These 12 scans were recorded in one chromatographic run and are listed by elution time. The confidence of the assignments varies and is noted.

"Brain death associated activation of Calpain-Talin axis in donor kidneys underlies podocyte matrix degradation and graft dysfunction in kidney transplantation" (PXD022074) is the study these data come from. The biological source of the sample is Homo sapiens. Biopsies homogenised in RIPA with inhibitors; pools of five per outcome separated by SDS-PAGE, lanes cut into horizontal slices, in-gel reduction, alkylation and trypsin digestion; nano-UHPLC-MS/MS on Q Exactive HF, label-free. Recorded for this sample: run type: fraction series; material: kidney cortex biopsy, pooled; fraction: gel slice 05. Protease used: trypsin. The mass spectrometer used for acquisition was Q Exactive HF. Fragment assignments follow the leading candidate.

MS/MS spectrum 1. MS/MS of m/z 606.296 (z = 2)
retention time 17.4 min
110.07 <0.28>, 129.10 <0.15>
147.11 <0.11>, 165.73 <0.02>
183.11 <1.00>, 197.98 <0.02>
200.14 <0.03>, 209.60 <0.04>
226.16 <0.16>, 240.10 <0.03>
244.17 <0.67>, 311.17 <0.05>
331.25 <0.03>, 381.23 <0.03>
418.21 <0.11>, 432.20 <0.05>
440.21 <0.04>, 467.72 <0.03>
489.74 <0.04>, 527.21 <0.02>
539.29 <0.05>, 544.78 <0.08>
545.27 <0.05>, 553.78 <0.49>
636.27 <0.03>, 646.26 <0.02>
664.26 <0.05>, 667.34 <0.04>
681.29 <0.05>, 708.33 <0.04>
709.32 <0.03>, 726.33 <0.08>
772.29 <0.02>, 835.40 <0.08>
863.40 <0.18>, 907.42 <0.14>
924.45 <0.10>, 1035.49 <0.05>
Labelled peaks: y1-H2O+ at 129.10; y1+ at 147.11; b2+ at 226.16; y2+ at 244.17; b5+ at 545.27
Call: KPFGDFM(ox)EPK
How sure: 0.40
Other possibilities: other 0.60

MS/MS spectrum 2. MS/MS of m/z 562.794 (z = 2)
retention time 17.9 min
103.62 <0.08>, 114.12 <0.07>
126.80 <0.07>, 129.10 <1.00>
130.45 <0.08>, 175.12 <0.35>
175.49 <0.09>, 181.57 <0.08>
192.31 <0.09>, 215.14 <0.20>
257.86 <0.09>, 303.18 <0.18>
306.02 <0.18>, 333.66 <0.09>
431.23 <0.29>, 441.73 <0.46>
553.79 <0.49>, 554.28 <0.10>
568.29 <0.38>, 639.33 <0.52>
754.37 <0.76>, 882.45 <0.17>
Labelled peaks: y1+ at 175.12; a2+ at 215.14; y2+ at 303.18; y3+ at 431.23; y7++ at 441.73; precursor-H2O++ at 553.79; precursor-NH3++ at 554.28; y4+ at 568.29; y5+ at 639.33; y6+ at 754.37; y7+ at 882.45
Call: ELKDAHQQR
How sure: 0.99

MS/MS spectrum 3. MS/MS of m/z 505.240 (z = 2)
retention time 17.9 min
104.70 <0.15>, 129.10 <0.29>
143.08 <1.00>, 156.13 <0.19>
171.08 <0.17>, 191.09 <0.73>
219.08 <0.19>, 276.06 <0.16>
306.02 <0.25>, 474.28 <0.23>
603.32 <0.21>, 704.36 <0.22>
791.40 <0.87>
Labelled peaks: a2+ at 191.09; b2+ at 219.08; y4+ at 474.28; y5+ at 603.32; y6+ at 704.36; y7+ at 791.40
Call: SMSTEGNKR
How sure: 0.99

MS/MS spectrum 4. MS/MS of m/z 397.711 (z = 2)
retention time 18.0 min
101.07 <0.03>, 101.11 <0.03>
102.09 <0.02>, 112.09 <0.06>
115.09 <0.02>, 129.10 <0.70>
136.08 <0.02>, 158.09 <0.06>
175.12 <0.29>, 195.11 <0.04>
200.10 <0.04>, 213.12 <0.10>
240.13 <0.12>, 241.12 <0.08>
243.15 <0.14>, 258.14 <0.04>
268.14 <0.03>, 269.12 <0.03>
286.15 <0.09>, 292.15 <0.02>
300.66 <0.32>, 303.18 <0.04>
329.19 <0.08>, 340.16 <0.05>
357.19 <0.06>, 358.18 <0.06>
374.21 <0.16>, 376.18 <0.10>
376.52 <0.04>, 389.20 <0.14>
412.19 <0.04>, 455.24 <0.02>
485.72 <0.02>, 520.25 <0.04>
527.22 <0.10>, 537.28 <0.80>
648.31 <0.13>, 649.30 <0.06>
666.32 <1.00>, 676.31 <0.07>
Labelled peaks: Q immonium at 101.07; R-NH3 immonium at 112.09; Y immonium at 136.08; y1-NH3+ at 158.09; y1+ at 175.12; b3-H2O+ at 240.13; b3+ at 258.14; y2-NH3+ at 286.15; y2+ at 303.18; y3-NH3+ at 357.19; y3+ at 374.21; precursor-NH3++ at 389.20; y4-NH3+ at 520.25; y4+ at 537.28
Call: LSGYAQR
How sure: 0.65
Other possibilities: other 0.35

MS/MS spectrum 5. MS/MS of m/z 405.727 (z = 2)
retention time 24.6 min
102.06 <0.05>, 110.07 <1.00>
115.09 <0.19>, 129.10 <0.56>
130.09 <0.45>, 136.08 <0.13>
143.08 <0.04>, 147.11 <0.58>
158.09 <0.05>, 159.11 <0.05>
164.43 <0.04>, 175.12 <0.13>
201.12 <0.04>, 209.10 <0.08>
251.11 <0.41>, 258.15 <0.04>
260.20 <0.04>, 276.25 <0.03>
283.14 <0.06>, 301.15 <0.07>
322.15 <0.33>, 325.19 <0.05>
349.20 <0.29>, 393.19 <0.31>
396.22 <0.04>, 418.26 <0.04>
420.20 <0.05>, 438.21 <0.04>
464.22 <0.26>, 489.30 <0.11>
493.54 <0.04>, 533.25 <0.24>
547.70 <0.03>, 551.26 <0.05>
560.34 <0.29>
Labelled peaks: y1-H2O+ at 129.10; y1-NH3+ at 130.09; Y immonium at 136.08; y1+ at 147.11; y2+ at 260.20; b4+ at 464.22; b5-H2O+ at 533.25; b5+ at 551.26
Call: YSGRSIK
How sure: 0.75
Other possibilities: other 0.25

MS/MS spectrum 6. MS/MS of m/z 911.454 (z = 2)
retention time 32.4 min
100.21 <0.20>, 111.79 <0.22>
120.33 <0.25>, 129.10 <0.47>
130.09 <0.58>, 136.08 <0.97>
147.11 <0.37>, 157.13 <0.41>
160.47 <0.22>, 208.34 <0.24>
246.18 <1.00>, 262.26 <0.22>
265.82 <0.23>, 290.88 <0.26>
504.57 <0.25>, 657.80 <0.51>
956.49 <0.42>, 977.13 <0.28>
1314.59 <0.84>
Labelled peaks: no ion series assigned
Call: no reliable match

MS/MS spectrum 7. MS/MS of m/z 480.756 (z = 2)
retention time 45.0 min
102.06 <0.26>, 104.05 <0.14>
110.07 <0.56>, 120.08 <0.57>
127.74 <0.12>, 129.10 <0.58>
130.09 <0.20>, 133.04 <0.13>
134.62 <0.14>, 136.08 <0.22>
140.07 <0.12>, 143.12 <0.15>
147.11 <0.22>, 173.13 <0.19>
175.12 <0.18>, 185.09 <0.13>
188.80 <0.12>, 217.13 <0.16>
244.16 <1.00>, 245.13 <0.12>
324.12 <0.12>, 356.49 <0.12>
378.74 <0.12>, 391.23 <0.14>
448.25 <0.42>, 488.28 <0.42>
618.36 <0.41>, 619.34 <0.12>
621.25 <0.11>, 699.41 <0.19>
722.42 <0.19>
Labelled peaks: a1+ at 102.06; F immonium at 120.08; y1-H2O+ at 129.10; y1-NH3+ at 130.09; y1+ at 147.11; y2+ at 244.16; y3+ at 391.23; y4+ at 488.28
Call: ETELPFPK
How sure: 0.80
Other possibilities: other 0.20

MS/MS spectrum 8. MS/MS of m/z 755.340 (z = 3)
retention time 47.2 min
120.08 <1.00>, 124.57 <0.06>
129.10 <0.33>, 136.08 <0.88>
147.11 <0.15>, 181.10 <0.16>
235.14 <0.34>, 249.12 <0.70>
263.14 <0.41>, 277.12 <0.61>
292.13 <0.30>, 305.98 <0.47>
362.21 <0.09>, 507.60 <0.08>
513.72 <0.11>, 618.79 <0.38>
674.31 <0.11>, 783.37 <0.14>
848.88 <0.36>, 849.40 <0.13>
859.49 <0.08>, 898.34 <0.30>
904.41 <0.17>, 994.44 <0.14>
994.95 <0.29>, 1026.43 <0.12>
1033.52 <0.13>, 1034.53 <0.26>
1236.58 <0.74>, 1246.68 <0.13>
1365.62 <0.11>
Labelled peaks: F immonium at 120.08; Y immonium at 136.08; a2+ at 249.12; b2+ at 277.12; internal YQ at 292.13; y8++ at 513.72; y10++ at 618.79; y11-H2O++ at 674.31; y13++ at 783.37; y14++ at 848.88; y7+ at 898.34; y15-NH3++ at 904.41; y16++ at 994.44; y8+ at 1026.43; y10+ at 1236.58; y11+ at 1365.62
Call: FEYQMSLEPIKQTC(cam)C(cam)SSR
How sure: 0.90

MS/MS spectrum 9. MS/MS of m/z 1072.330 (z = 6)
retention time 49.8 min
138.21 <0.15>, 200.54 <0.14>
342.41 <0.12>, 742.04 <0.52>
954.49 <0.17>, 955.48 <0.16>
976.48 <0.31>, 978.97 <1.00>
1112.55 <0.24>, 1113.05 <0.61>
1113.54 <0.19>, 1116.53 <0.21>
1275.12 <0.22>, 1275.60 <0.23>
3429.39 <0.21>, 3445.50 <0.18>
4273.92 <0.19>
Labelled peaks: no ion series assigned
Call: no confident match

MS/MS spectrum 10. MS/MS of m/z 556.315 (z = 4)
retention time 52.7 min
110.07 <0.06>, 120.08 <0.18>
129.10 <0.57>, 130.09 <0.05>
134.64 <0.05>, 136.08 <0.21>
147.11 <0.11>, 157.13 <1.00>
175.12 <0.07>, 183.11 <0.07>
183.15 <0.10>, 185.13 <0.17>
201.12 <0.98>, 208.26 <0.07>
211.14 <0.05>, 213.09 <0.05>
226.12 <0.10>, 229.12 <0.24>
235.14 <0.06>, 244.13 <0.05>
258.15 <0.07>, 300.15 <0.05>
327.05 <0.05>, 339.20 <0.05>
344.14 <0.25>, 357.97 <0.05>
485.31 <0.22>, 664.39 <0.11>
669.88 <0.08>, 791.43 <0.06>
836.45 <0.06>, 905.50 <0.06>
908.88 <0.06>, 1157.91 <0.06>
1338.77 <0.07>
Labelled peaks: y1-H2O+ at 129.10; y1-NH3+ at 130.09; y1+ at 147.11; a2+ at 157.13; b2+ at 185.13; y2-NH3+ at 258.15; b3+ at 300.15; internal PIQ at 339.20; internal DID at 344.14; y4+ at 485.31; y12++ at 669.88; y14++ at 791.43; y16++ at 905.50; y12+ at 1338.77
Call: ALDIDLDKPLADSEKLPIQK
How sure: 0.90

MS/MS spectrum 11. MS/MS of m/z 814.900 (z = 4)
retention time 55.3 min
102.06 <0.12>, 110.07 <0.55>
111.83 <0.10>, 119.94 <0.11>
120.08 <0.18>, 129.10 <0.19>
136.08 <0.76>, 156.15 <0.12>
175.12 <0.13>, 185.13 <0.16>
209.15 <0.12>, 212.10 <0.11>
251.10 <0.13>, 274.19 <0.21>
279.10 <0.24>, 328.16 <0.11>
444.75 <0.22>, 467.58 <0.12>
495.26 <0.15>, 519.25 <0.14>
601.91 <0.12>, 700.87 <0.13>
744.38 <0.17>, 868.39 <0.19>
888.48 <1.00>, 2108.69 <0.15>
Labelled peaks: no ion series assigned
Call: no reliable match

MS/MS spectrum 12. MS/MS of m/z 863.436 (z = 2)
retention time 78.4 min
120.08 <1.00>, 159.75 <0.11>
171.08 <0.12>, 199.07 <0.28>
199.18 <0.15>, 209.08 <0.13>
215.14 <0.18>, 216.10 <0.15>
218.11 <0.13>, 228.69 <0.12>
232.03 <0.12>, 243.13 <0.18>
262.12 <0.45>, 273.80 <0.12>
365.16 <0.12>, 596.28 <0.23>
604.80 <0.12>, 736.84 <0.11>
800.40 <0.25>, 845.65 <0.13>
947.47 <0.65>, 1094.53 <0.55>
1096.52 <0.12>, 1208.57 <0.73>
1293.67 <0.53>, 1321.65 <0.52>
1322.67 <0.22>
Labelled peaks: F immonium at 120.08; b2-NH3+ at 199.07; internal TI at 215.14; b2+ at 216.10; internal LE at 243.13; internal FN at 262.12; b9-NH3++ at 596.28; b9++ at 604.80; b6+ at 800.40; b7+ at 947.47; b8+ at 1094.53; b9+ at 1208.57; a10+ at 1293.67; b10+ at 1321.65
Call: NTIREWFFNLLESG
How sure: 0.90